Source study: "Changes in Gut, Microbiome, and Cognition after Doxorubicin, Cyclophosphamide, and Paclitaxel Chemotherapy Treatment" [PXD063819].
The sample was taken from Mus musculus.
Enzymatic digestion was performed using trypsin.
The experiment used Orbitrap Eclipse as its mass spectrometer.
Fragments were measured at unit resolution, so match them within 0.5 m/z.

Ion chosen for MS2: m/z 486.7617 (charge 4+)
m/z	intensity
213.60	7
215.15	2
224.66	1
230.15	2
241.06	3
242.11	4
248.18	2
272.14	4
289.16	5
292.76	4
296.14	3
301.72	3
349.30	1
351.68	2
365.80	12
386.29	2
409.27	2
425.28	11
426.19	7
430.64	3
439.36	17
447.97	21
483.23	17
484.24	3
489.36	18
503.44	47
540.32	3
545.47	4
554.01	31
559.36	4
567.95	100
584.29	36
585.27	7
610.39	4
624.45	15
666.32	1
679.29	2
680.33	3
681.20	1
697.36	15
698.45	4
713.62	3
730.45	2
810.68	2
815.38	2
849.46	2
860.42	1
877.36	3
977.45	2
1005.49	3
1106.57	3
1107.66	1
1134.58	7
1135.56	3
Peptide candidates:
  [+229.1629]-RSEQFQEILTGHNR (confidence 99%)
Modifications: a TMT 6/10/11-plex tag on the N-terminus
Monoisotopic mass: 1943.0176 Da
Intensity explained: 67%
Bond coverage: 11 of 13
Source protein: Guanylyl cyclase C (Gucy2c, Q3UWA6)
Location: 228-241
Marked peaks:
213.60: y3^2
242.11: y4^2
272.14: y2-NH3
289.16: y2
301.72: b3^2
365.80: b4^2
386.29: b1
409.27: y3-NH3
439.36: b5^2
483.23: y4
484.24: y4+i
503.44: b6^2
567.95: b7^2
584.29: y5
624.45: b8^2
680.33: y6-NH3
681.20: y6-NH3+i
697.36: y6
698.45: y6+i
1005.49: b6
1134.58: b7
1135.56: b7+i